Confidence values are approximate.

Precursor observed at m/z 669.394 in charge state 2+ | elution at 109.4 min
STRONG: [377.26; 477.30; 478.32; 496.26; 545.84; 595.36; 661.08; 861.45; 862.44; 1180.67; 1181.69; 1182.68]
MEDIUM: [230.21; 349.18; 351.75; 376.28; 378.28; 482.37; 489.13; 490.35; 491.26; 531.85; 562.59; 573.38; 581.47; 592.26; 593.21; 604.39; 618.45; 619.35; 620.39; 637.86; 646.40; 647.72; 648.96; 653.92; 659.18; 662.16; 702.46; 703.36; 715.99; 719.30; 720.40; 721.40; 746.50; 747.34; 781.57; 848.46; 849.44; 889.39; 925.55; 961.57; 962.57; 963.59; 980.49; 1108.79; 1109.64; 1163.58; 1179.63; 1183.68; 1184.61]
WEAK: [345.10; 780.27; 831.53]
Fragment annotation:
376.28 → y1 +K[TMT6plex]
477.30 → y2 +T
592.26 → y3 +D
720.40 → y4 +Q
848.46 → y5 +Q
961.57 → y6 +I
377.26 → b1 +[TMT6plex]-F
490.35 → b2 +I
618.45 → b3 +Q
746.50 → b4 +Q
861.45 → b5 +D
962.57 → b6 +T
702.46 → y4-H2O
351.75 → y4-H2O++
831.53 → y5-NH3
349.18 → a1
378.28 → b1 isotope
478.32 → y2 isotope
593.21 → y3 isotope
963.59 → b6 isotope
Possible sequences:
1. [TMT6plex]-FIQQDTK[TMT6plex] [firm, 99%]
Elemental formula: C55[13C]8H102N12[15N]2O17 | Share of listed intensity explained: 36% | Backbone bonds with an ion: 6 of 6 | Observed mass: 1336.773 Da | Order taken from the database: none

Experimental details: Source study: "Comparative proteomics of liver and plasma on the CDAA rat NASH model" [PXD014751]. Origin (species): Rattus norvegicus. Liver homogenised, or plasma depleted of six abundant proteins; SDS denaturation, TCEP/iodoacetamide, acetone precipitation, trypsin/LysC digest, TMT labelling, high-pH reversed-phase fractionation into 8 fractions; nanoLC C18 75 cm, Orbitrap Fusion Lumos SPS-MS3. Sample details: strain: Han Wistar (RjHan:WI); time: 12 weeks on diet; diet: CDAA and CSAA animals mixed in one TMT plex. Proteins were proteolysed with trypsin. For these measurements the instrument was Orbitrap Fusion Lumos and fragmentation was done by CID. Fragment tolerance: 0.5 m/z.